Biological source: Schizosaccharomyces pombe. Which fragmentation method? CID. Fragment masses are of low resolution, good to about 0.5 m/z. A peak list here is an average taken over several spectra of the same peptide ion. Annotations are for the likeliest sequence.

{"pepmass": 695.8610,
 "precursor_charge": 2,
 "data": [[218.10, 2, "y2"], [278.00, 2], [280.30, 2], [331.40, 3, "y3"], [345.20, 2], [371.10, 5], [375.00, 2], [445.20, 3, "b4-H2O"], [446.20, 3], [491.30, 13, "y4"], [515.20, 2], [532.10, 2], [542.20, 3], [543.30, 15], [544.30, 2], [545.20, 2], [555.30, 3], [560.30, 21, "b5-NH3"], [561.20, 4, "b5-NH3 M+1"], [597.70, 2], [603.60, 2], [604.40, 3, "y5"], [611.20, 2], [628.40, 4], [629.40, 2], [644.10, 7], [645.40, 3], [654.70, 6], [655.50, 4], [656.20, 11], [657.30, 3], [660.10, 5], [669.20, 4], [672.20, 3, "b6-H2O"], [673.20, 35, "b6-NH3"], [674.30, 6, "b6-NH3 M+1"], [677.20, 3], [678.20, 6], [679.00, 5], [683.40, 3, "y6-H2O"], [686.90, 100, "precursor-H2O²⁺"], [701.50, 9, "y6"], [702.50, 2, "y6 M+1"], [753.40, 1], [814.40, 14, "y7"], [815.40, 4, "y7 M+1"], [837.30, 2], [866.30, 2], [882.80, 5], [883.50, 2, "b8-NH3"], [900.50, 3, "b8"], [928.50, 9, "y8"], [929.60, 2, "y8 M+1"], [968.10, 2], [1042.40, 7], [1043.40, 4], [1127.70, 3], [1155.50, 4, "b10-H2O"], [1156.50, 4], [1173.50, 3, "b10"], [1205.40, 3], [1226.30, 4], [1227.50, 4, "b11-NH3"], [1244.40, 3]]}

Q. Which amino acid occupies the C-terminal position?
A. Lysine (K).

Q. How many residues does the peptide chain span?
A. Residue count: 12.

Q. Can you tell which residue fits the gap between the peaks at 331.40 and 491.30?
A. The gap is 159.90, which matches cysteine (C) with carbamidomethylation, residue mass 160.03.

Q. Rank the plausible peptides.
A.
1. QGYNNLPIC[+57.0215]IAK (0.99)

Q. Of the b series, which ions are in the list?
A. b8 and b10.

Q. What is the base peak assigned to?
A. At m/z 686.90: precursor-H2O²⁺, corresponding to the whole peptide after loss of water.

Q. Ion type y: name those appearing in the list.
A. y2, y3, y4, y5, y6, y7 and y8.

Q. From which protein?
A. C-1-tetrahydrofolate synthase, cytoplasmic (SPBC839.16, Q8WZJ7), residues 858 to 869.